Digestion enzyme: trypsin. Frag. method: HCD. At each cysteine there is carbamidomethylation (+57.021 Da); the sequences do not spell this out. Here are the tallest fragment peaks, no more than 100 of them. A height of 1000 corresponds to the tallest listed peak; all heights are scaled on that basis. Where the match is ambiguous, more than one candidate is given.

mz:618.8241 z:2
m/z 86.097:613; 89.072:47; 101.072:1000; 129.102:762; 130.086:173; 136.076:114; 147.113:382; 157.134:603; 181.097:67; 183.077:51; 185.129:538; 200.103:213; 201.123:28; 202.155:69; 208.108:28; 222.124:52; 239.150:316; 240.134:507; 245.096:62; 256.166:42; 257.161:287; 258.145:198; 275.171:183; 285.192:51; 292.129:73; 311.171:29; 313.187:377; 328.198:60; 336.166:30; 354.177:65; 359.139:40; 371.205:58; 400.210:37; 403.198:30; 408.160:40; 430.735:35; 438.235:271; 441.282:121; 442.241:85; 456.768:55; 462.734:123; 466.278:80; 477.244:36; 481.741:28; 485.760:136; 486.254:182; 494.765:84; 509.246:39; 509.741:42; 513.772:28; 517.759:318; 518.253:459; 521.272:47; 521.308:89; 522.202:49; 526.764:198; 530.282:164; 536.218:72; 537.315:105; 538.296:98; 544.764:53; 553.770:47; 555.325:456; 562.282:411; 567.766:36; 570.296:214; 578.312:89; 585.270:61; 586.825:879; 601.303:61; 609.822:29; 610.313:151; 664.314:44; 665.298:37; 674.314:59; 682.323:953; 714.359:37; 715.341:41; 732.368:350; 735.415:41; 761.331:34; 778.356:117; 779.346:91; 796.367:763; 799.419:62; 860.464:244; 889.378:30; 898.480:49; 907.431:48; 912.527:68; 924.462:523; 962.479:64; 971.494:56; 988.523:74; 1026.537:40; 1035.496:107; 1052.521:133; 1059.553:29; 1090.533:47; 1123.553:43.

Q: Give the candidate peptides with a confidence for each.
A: LAQKNPM(+15.99)YQK - 99%

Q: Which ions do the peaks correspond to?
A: {"147.113": "y1", "275.171": "y2", "438.235": "y3", "585.270": "y4", "682.323": "y5", "796.367": "y6", "924.462": "y7", "462.734": "y7^2", "1052.521": "y8", "526.764": "y8^2", "1123.553": "y9", "562.282": "y9^2", "185.129": "b2", "313.187": "b3", "441.282": "b4", "555.325": "b5", "799.419": "b7", "400.210": "b7^2", "962.479": "b8", "481.741": "b8^2", "1090.533": "b9", "129.102": "y1-H2O", "130.086": "y1-NH3", "257.161": "y2-H2O", "258.145": "y2-NH3", "521.272": "y4-CH4SO", "665.298": "y5-NH3", "732.368": "y6-CH4SO", "779.346": "y6-NH3", "860.464": "y7-CH4SO", "907.431": "y7-NH3", "430.735": "y7-CH4SO^2", "988.523": "y8-CH4SO", "1035.496": "y8-NH3", "494.765": "y8-CH4SO^2", "518.253": "y8-NH3^2", "1059.553": "y9-CH4SO", "530.282": "y9-CH4SO^2", "553.770": "y9-NH3^2", "537.315": "b5-H2O", "538.296": "b5-NH3", "735.415": "b7-CH4SO", "898.480": "b8-CH4SO", "1026.537": "b9-CH4SO", "157.134": "a2", "285.192": "a3", "586.825": "parent-CH4SO^2", "609.822": "parent-H2O^2", "610.313": "parent-NH3^2", "200.103": "internal-AQ", "245.096": "internal-PM(+15.99)", "292.129": "internal-YQ", "328.198": "internal-AQK", "359.139": "internal-NPM(+15.99)", "371.205": "internal-QKN", "408.160": "internal-PM(+15.99)Y", "442.241": "internal-AQKN", "522.202": "internal-NPM(+15.99)Y", "536.218": "internal-PM(+15.99)YQ", "86.097": "imm L/I", "101.072": "imm Q", "136.076": "imm Y"}

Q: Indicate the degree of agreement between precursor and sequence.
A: Expected m/z 618.8239; deviation +0.3 ppm.

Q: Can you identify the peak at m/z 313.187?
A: What appears at m/z 313.187 is b3, namely the first 3 residues (LAQ), charge 1+.

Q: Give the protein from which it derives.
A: Splicing factor, proline- and glutamine-rich (SFPQ, P23246), residues 463 to 472.